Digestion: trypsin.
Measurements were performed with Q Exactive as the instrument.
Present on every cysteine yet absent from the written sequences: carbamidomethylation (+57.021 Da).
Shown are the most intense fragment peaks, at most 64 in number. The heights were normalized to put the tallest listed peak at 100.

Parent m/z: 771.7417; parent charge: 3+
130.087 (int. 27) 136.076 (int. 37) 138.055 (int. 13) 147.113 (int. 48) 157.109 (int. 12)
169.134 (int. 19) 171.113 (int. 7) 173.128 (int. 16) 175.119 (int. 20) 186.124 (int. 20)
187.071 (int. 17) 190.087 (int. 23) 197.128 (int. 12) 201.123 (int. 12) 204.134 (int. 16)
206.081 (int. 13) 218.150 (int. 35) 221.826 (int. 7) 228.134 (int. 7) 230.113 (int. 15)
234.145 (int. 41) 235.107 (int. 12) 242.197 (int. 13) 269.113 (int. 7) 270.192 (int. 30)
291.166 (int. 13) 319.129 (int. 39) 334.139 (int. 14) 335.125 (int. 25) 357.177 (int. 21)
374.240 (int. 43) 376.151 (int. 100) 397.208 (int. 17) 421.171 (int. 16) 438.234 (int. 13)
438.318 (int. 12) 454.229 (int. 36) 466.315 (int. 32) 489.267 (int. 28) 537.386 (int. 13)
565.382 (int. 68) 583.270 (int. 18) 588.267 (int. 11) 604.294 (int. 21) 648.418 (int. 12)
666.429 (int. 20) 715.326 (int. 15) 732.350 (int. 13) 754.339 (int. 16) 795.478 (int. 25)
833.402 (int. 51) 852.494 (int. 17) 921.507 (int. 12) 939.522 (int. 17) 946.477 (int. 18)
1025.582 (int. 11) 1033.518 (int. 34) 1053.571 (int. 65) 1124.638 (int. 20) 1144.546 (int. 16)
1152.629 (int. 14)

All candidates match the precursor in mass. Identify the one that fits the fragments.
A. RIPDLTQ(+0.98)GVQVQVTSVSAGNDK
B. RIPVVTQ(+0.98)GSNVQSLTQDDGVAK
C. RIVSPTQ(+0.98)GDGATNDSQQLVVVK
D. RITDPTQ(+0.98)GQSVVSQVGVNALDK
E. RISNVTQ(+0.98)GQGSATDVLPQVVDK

The answer is B. b and y ions with a match: 2 for A, 18 for B, 3 for C, 3 for D and 2 for E.

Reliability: near certain, 99%
Interpreted peaks: 130.087 is y1-17, 147.113 is y1, 169.134 is internal PV-28, 171.113 is internal VA, 175.119 is b3-18^2+, 187.071 is internal Q(+0.98)G, 197.128 is internal PV, 201.123 is y2-17, 218.150 is y2, 228.134 is internal VQ, 230.113 is internal TQ, 242.197 is a2, 270.192 is b2, 374.240 is y4, 438.318 is a4, 466.315 is b4, 489.267 is y5, 537.386 is a5, 565.382 is b5, 604.294 is y6, 648.418 is b6-18, 666.429 is b6, 715.326 is y7-17, 732.350 is y7, 795.478 is b7, 833.402 is y8, 852.494 is b8, 921.507 is b9-18, 939.522 is b9, 946.477 is y9, 1033.518 is y10, 1053.571 is b10, 1124.638 is a11, 1144.546 is y11-17, 1152.629 is b11